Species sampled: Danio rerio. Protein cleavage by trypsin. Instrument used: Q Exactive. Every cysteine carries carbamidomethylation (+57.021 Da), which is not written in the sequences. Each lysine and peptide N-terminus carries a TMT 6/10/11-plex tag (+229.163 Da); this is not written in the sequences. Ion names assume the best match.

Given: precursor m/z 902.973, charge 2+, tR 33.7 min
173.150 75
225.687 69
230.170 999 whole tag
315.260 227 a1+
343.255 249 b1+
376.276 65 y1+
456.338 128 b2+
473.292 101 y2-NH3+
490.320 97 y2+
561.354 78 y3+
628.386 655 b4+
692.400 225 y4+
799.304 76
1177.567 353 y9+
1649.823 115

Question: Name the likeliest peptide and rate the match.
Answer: ILGDPSADDMANK - confident

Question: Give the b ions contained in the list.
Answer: b1, b2 and b4.

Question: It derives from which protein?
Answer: Fast skeletal muscle myosin light polypeptide 3 (mylz3, Q9I8U7), residues 52 to 64.

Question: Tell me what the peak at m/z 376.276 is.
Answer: At m/z 376.276: y1+, corresponding to the last residue (K), charge 1+.